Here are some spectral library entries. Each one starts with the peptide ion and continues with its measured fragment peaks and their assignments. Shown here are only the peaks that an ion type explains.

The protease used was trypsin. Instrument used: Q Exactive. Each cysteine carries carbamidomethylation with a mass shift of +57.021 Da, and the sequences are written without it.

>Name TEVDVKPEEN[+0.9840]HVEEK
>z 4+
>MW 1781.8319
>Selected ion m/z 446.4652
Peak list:
m=129.10 i=100 y1-H2O
m=203.10 i=42 y3^2
m=231.10 i=24 b2
m=147.11 i=13 y1
m=1111.49 i=13 y9
m=130.09 i=11 y1-NH3
m=258.15 i=10 y2-H2O
m=276.16 i=9 y2
m=504.27 i=6 y4
m=387.19 i=5 y3-H2O
m=641.33 i=4 y5
m=213.09 i=4 b2-H2O
m=1014.44 i=4 y8
m=885.40 i=4 y7
m=556.25 i=4 y9^2
m=405.20 i=4 y3
m=608.23 i=4 internal PEEN[+0.9840]H
m=707.30 i=3 internal PEEN[+0.9840]HV
m=471.17 i=3 internal PEEN[+0.9840]
m=1093.48 i=2 y9-H2O
m=756.35 i=2 y6
m=481.20 i=2 internal EN[+0.9840]HV
ID confidence: 0.99

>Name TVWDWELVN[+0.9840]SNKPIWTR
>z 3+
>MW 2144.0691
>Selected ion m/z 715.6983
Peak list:
m=173.13 i=100 a2
m=159.09 i=53 imm W
m=672.38 i=18 y5
m=201.12 i=16 b2
m=1116.58 i=15 y9
m=302.11 i=13 internal WD
m=1215.65 i=11 y10
m=1001.55 i=9 y8
m=175.12 i=9 y1
m=316.13 i=9 internal WE
m=431.16 i=8 internal DWE
m=1328.73 i=6 y11
m=462.25 i=5 y3
m=429.21 i=5 internal WEL
m=617.24 i=5 internal WDWE
m=276.17 i=5 y2
m=274.12 i=5 internal WD-CO
m=800.48 i=4 y6
m=488.19 i=4 internal WDW
m=544.24 i=4 internal DWEL
m=1457.77 i=3 y12
m=185.16 i=2 internal LV-CO
m=215.14 i=2 internal EL-CO
m=243.13 i=2 internal EL
m=914.52 i=2 y7
m=1099.55 i=1 y9-NH3
m=213.16 i=1 internal LV
ID confidence: 0.99

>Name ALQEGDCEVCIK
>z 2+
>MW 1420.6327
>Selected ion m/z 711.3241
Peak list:
m=157.13 i=100 a2
m=101.07 i=91 imm Q
m=420.23 i=54 y3
m=980.42 i=46 y8
m=185.13 i=45 b2
m=1109.46 i=36 y9
m=147.11 i=35 y1
m=519.30 i=21 y4
m=258.11 i=21 internal QE
m=130.09 i=20 y1-NH3
m=313.19 i=19 b3
m=808.37 i=19 y6
m=1220.49 i=18 y10-NH3
m=260.20 i=15 y2
m=242.15 i=11 internal LQ
m=240.10 i=11 internal QE-H2O
m=230.11 i=10 internal QE-CO
m=129.10 i=10 y1-H2O
m=133.04 i=8 imm C(cam)
m=923.39 i=8 y7
m=246.13 i=7 internal CI-CO
m=1091.45 i=7 y9-H2O
m=290.08 i=7 internal CE
m=648.34 i=6 y5
m=462.13 i=6 internal EGDC
m=430.16 i=3 internal QEGD
m=333.09 i=3 internal GDC
m=610.26 i=3 y10-H2O^2
m=1219.51 i=3 y10-H2O
m=389.15 i=3 internal CEV
m=274.12 i=2 internal CI
m=1237.51 i=2 y10
m=442.23 i=2 b4
ID confidence: 0.99